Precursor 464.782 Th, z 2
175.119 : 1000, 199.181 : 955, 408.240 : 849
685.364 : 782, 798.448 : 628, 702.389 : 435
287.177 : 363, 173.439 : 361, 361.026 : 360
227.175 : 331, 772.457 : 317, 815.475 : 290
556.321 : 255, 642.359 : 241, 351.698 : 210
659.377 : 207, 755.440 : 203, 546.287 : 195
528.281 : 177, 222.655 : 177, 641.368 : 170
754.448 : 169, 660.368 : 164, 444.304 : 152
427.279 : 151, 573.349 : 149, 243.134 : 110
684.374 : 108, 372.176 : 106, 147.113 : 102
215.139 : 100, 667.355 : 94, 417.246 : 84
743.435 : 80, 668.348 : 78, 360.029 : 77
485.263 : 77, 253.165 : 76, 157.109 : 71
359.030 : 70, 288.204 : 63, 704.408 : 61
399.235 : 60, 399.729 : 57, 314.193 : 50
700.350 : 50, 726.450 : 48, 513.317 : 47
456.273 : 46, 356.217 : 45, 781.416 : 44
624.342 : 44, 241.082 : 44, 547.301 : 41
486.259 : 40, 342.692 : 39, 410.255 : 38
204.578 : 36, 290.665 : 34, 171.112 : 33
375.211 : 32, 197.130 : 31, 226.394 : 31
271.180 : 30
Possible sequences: no reliable match
Precursor neutral mass: 927.549 Da

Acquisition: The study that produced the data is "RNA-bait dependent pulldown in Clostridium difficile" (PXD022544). Organism(s): Clostridioides difficile 630. The sample: strain: 630; material: cell lysate; extract: RNA-bait pull-down eluate (streptavidin beads). The protease here was trypsin. Fragmentation: HCD; instrument: Orbitrap Fusion.